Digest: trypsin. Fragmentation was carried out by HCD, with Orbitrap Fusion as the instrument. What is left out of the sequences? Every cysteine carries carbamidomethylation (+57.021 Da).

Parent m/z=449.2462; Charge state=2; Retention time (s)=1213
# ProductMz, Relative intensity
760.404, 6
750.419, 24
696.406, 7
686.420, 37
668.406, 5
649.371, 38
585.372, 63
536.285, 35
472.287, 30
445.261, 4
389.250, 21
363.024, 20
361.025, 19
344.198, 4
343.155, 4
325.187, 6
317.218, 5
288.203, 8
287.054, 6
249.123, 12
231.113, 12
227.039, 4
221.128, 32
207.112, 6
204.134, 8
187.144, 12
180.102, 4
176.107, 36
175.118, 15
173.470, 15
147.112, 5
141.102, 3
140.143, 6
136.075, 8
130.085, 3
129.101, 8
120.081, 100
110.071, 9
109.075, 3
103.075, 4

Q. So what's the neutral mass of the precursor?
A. 896.478 Da, from (m/z − 1.00728) × 2.

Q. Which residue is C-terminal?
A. R, that is, arginine.

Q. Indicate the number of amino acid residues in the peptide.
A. It has 7 residues.

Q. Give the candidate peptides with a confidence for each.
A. FTLM[+15.9949]TLR
Posterior probability: 99%
Next best: none

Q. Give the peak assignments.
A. 120.081 is imm F; 175.118 is y1; 221.128 is a2; 231.113 is b2-H2O; 249.123 is b2; 288.203 is y2; 325.187 is y5++; 344.198 is b3-H2O; 389.250 is y3; 472.287 is y4-CH4SO; 536.285 is y4; 585.372 is y5-CH4SO; 649.371 is y5; 686.420 is y6-CH4SO; 750.419 is y6

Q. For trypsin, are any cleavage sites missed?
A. Zero missed sites.

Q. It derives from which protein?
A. Cytochrome P450 2C38 (Cyp2c38, P56655), residues 126 to 132; number of other genes with the same peptide: 1.